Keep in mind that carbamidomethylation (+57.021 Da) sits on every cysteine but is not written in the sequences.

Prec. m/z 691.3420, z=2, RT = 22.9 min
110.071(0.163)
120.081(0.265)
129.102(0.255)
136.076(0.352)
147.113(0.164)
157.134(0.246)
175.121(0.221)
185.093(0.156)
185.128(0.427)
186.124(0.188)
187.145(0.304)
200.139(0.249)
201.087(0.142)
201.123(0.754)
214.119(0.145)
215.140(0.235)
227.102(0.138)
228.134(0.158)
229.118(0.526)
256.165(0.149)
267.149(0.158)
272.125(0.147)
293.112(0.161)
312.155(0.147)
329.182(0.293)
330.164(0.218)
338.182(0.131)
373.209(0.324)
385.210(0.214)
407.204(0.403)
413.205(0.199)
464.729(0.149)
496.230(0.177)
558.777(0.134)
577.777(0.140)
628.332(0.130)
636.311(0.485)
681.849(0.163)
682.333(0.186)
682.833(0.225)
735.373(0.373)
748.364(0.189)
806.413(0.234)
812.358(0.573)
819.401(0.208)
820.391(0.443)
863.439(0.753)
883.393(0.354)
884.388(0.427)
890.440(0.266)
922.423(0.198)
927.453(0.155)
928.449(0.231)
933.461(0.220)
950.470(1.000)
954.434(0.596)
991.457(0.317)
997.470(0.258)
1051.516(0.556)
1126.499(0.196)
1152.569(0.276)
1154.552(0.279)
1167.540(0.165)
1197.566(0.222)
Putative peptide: LAAELNSYM[Oxidation]PEK
Probability correct: 80%
Other contenders: TLNVAAPEM[Oxidation]TYR (5%)
The evidence is split between these peptides.
Measured neutral mass: 1380.669 Da
Matched peaks, assuming the first:
147.113,y1
373.209,y3
884.388,y7
997.470,y8
1126.499,y9
1197.566,y10
185.128,b2
256.165,b3
385.210,b4
129.102,y1-H2O
820.391,y7-CH4SO
991.457,b9-H2O
157.134,a2
682.333,parent-H2O 2+
682.833,parent-NH3 2+
272.125,int. AAE
136.076,Imm-Y

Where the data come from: The specimen is from Scophthalmus maximus. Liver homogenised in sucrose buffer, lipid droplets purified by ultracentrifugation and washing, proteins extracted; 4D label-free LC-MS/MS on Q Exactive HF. Conditions of this sample: material: liver lipid droplets; time: 48 hours post-injection; treatment: PBS injection (control). Protease for the digest: trypsin. Instrument: Q Exactive HF, HCD.